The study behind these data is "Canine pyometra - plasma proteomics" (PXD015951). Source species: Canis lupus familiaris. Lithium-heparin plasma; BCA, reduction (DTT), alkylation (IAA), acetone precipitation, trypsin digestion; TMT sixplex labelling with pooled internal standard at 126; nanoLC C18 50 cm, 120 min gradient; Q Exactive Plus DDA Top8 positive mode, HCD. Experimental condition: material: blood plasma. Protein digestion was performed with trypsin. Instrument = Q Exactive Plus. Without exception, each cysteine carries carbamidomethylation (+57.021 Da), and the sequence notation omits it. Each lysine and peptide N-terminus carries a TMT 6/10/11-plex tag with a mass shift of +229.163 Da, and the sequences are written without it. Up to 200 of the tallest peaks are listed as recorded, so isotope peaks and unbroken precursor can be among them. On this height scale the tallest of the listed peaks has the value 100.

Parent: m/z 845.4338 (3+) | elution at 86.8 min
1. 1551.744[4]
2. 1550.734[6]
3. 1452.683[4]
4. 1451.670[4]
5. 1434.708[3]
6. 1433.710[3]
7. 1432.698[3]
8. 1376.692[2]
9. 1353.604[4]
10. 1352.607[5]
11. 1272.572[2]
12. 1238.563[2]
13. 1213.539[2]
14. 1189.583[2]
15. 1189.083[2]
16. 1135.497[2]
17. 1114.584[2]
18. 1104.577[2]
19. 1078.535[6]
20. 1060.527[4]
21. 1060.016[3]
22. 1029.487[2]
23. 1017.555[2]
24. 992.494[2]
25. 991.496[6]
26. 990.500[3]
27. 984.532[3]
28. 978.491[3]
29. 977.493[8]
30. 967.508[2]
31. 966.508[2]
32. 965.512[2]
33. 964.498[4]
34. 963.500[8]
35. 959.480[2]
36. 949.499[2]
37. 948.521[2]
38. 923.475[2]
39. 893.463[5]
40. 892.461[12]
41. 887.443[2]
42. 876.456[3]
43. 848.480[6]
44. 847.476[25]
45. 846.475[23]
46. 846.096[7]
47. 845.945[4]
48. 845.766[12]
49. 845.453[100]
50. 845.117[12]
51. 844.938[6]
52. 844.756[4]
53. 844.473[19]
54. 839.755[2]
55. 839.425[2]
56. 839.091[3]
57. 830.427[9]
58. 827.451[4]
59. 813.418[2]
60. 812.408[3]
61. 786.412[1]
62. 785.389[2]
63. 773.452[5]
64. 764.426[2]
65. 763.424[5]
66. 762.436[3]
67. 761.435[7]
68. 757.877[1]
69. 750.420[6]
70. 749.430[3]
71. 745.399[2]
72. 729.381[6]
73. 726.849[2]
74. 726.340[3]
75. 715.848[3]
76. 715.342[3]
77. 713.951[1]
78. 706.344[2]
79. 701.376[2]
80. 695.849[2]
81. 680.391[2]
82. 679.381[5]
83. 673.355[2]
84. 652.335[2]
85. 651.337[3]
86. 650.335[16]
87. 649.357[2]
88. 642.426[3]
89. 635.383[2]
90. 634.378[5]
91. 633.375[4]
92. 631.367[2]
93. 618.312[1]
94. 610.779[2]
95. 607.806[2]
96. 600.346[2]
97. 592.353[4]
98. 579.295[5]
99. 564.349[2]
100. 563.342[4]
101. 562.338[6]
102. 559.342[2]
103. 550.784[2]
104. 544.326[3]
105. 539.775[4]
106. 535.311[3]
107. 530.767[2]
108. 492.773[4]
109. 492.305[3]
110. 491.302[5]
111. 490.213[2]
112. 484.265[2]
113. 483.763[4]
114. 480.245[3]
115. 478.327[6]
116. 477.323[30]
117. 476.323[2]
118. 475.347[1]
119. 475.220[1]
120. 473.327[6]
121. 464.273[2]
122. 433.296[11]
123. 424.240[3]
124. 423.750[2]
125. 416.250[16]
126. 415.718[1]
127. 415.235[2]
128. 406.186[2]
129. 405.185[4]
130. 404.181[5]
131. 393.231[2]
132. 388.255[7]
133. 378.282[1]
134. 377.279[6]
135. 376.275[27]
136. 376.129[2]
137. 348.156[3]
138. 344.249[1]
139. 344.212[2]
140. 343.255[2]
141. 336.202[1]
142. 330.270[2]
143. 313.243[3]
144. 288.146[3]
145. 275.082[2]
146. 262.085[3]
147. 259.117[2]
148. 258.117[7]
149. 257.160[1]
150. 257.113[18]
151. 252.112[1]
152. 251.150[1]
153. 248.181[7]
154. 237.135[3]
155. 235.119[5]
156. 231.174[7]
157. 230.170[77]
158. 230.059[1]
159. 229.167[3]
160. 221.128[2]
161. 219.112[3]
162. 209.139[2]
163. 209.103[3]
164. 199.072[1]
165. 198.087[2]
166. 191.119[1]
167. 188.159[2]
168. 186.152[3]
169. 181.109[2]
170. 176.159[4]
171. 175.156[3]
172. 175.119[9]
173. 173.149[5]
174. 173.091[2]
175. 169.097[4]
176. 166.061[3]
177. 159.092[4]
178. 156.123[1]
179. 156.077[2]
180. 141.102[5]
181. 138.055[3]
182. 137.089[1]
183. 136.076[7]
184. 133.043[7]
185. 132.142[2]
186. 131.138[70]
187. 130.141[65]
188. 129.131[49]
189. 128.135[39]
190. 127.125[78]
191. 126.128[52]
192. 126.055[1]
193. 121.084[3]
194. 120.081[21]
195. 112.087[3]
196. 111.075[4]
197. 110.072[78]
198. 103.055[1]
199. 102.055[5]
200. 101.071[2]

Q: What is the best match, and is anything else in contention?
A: WPSETFTCNVVHPASN[Deamidated]TK [99%]

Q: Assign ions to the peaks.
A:
- reporter, 127.125
- imm H, 110.072
- whole tag, 230.170
- reporter, 131.138
- reporter, 130.141
- reporter, 126.128
- reporter, 129.131
- reporter, 128.135
- y2+, 477.323
- y1+, 376.275
- y6+, 847.476
- imm F, 120.081
- b1+, 416.250
- b5+, 830.427
- b6+, 977.493
- imm C(cam), 133.043
- a1+, 388.255
- whole tag iso1, 231.174
- b4+, 729.381
- b11+, 1550.734
- y1+ iso1, 377.279
- y2+ iso1, 478.327
- y6+ iso1, 848.480
- y5+, 750.420
- b7+, 1078.535
- b9+, 1352.607
- y4+, 679.381
- int HP, 235.119
- int PA-CO, 141.102
- imm E, 102.055
- b9+ iso1, 1353.604
- y3+, 592.353
- y17++ iso1, 1060.527
- b10+, 1451.670
- int PA, 169.097
- imm H iso1, 111.075
- imm W, 159.092
- y7-H2O++, 483.763
- b11+ iso1, 1551.744
- y7++, 492.773
- b10+ iso1, 1452.683
- b6+ iso1, 978.491
- y7+, 984.532
- y17++, 1060.016
- b5-H2O+, 812.408
- int VH, 237.135
- imm F iso1, 121.084
- int TC, 262.085
- y6++, 424.240
- reporter iso1, 132.142
- b8+, 1238.563
- y4+ iso1, 680.391
- int CN, 275.082
- y7-H2O++ iso1, 484.265
- int VH-CO, 209.139
- b5-H2O+ iso1, 813.418
- y7-H2O+, 966.508
- b3+, 600.346
- int TCN, 376.129
- b16++, 1029.487
- a6+, 949.499
- y7-H2O+ iso1, 967.508
- b6-H2O+, 959.480
- y6-H2O++, 415.235
- y1+ iso2, 378.282
- int VVH, 336.202